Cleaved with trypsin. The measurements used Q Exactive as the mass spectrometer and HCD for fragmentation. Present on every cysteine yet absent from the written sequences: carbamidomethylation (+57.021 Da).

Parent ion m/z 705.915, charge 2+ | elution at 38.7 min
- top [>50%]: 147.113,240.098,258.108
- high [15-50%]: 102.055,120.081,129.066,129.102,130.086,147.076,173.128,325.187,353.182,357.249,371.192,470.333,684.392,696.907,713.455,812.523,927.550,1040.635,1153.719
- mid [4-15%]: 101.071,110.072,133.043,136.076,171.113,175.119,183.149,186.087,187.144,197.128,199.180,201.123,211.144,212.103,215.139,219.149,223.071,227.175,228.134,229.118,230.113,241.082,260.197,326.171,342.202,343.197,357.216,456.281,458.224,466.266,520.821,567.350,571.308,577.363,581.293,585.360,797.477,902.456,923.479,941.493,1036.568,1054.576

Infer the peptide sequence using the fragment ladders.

A precursor at m/z 705.915 with charge 2+ means a neutral mass of 1409.815 Da.

y series, C-terminal residue first, counted from water plus a proton (19.018):
y1 147.113: +128.095 = K
y2 260.197: +113.084 = L/I
y3 357.249: +97.052 = P
y4 470.333: +113.084 = L/I
y5 585.360: +115.027 = D
y6 713.455: +128.095 = K
y7 812.523: +99.068 = V
y8 927.550: +115.027 = D
y9 1040.635: +113.085 = L/I
y10 1153.719: +113.084 = L/I
Interval from the last y ion to the full peptide (MH+): 257.10 = a mass that would fit A + W, or E + Q

Start at 1.007 (a proton) and follow the b series from the N-terminus:
b2 258.108: +257.101 = a mass that would fit A + W, or C(+57.02) + P, or E + Q
b3 371.192: +113.084 = L/I
b(n) 941.493: +570.301 = residues left unassigned
b(n) 1054.576: +113.083 = L/I
Mass difference, last b ion to MH+ minus H2O: 338.24 = residues left unassigned

The steps fix {257.101}LLDVKDLPLK, where a mass stands for residues that they leave open. Any L could be I.

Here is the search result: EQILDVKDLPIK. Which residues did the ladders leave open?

257.101: EQ, 257.101 by calculation
Peptide mass: 1409.813 Da (calculated).

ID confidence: near certain
Assignments:
147.113 y1
260.197 y2
357.249 y3
470.333 y4
585.360 y5
713.455 y6
812.523 y7
927.550 y8
1040.635 y9
520.821 y9^2
1153.719 y10
577.363 y10^2
258.108 b2
371.192 b3
941.493 b8
1054.576 b9
129.102 y1-H2O
130.086 y1-NH3
567.350 y5-H2O
240.098 b2-H2O
241.082 b2-NH3
353.182 b3-H2O
466.266 b4-H2O
581.293 b5-H2O
923.479 b8-H2O
1036.568 b9-H2O
102.055 a1
230.113 a2
343.197 a3
696.907 precursor-H2O^2
183.149 int LP-CO
199.180 int IL-CO
201.123 int LD-CO
211.144 int LP
227.175 int IL
229.118 int LD
326.171 int DLP
342.202 int ILD
357.216 int KDL
456.281 int LDVK
458.224 int DVKD
101.071 imm. Q